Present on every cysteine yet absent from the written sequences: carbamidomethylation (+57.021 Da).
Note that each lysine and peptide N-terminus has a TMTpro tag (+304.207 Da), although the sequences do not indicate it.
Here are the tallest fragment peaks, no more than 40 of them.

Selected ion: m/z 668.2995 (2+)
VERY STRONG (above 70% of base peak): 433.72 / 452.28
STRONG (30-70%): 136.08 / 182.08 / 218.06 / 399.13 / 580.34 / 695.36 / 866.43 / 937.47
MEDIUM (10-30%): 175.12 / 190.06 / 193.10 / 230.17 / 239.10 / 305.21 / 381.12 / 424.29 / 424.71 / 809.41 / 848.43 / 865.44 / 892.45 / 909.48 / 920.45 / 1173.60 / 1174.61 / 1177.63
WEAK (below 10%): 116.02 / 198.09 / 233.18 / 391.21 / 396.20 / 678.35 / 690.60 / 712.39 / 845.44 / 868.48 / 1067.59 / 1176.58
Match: FQDNGACGY
Confidence in the match: very high, 99%
PTMs: only the fixed ones
Calculated mass: 1334.5886 Da
Bonds covered: 8 of 8
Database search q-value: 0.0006
Neutral mass: 1334.584 Da
Specificity: one end was not made by the enzyme
Fragment matches: [(182.08, "y1"), (239.10, "y2"), (399.13, "y3"), (452.28, "b1"), (580.34, "b2"), (695.36, "b3"), (809.41, "b4"), (866.43, "b5"), (937.47, "b6"), (381.12, "y3-H2O"), (678.35, "b3-NH3"), (848.43, "b5-H2O"), (920.45, "b6-NH3"), (424.29, "a1"), (909.48, "a6"), (190.06, "int CG-CO"), (218.06, "int CG"), (136.08, "Y immonium"), (305.21, "intact tag")]

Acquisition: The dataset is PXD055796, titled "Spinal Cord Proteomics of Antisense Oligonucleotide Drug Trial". The sample was obtained from Homo sapiens. Sample conditions: run type: fraction series; material: spinal cord tissue; extract: high-pH reversed-phase peptide fraction; fraction: 55. Digestion protease: trypsin. Acquisition details: instrument Orbitrap Astral, fragmentation HCD.